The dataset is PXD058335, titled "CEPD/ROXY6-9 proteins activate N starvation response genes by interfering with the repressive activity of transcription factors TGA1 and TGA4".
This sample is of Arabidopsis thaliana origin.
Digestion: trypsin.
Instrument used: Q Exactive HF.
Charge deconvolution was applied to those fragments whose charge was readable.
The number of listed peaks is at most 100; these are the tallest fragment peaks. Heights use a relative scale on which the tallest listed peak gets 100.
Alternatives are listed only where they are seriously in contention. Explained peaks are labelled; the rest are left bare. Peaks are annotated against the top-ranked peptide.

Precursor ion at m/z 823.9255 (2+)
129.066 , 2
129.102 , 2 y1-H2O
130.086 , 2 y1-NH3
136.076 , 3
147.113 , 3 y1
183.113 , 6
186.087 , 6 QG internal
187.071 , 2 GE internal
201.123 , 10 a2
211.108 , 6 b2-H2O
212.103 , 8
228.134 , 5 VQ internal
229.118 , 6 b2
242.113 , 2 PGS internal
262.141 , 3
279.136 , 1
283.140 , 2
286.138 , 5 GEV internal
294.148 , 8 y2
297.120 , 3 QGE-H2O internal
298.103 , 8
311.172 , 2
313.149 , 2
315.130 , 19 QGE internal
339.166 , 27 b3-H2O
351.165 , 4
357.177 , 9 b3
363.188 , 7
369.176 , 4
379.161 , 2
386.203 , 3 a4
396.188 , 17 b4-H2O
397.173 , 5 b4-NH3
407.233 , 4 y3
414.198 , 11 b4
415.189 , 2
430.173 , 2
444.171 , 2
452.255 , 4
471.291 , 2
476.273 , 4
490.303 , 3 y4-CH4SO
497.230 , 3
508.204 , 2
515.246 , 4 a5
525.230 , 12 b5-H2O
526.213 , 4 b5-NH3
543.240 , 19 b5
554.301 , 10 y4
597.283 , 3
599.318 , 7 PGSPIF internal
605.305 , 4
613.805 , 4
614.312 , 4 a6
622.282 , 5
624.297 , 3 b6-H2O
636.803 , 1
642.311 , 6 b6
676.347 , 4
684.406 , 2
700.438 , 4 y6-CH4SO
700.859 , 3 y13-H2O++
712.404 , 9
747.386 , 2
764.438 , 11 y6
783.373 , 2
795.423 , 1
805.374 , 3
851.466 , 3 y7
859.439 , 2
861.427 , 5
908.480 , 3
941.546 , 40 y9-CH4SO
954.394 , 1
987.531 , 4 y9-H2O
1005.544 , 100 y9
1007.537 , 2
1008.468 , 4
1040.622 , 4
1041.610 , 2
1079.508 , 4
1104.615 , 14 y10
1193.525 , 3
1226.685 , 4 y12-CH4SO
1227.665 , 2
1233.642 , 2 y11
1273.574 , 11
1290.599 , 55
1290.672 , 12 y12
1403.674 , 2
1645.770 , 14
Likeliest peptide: Q(deam)VQGEVPGSPIFIM(ox)K
Match probability: 0.80
Runners-up: QVQ(deam)GEVPGSPIFIM(ox)K (0.15)
Neutral mass: 1645.836 Da